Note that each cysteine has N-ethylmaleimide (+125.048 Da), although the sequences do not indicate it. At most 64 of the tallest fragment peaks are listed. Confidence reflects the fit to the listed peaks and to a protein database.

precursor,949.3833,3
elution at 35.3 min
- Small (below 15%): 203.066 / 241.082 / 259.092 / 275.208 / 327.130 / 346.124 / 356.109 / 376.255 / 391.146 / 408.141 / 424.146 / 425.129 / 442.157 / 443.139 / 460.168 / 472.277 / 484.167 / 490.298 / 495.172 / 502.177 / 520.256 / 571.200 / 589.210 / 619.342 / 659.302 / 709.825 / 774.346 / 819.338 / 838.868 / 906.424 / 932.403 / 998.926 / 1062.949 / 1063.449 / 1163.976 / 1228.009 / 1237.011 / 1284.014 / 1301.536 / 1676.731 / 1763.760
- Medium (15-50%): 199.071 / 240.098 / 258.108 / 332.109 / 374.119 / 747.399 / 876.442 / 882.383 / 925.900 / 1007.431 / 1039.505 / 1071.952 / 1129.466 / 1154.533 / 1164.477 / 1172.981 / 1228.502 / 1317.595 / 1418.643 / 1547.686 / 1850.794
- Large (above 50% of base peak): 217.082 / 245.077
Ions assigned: 245.077 (b2), 217.082 (a2), 1172.981 (y19++), 925.900 (y15++), 374.119 (b3), 1007.431 (y16++), 1154.533 (y9), 1039.505 (y8), 1317.595 (y10), 1418.643 (y11), 240.098 (int(EQ-H2O)), 1228.502 (y20-NH3++), 1547.686 (y12), 876.442 (y7), 1129.466 (y18++), 258.108 (int(EQ)), 747.399 (y6), 1071.952 (y17++), 882.383 (y14++), 1850.794 (y15), 1164.477 (y19-NH3++), 332.109 (int(SDE)), 1763.760 (y14), 490.298 (y4), 619.342 (y5), 502.177 (b4), 571.200 (b5-H2O), 1063.449 (y17-NH3++), 589.210 (b5), 356.109 (b3-H2O), 241.082 (int(EE-H2O)), 1237.011 (y20++), 1676.731 (y13), 442.157 (int(YDY)), 1163.976 (y19-H2O++), 659.302 (y10++), 1228.009 (y20-H2O++), 838.868 (y13++), 1301.536 (y21++), 774.346 (y12++), 709.825 (y11++), 1062.949 (y17-H2O++), 495.172 (int(SDEY)), 275.208 (y2), 376.255 (y3), 346.124 (a3), 259.092 (int(EE)), 203.066 (int(SD)), 520.256 (y8++), 408.141 (int(DEY)), 460.168 (int(EQSD)), 998.926 (y16-NH3++), 484.167 (b4-H2O)
Proposed peptide: DEEQSDEYSSEETYDYEQENTKK
Probability: 0.99
Modifications: none; Elemental formula: C117H168N28O55; Calculated mass: 2845.1210 Da; Bonds covered: 20 of 22; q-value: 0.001; Species: Caenorhabditis elegans; Measured neutral mass: 2845.128 Da

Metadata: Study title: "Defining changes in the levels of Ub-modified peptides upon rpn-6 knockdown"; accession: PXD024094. The sample under study is from Caenorhabditis elegans. The sample: material: whole worms; genotype: wild type; time: day 5 of adulthood; extract: diGly (K-ε-GG) peptide enrichment; treatment: vector RNAi (control). Digestion of the proteins employed trypsin. Which instrument and fragmentation? Q Exactive HF and HCD.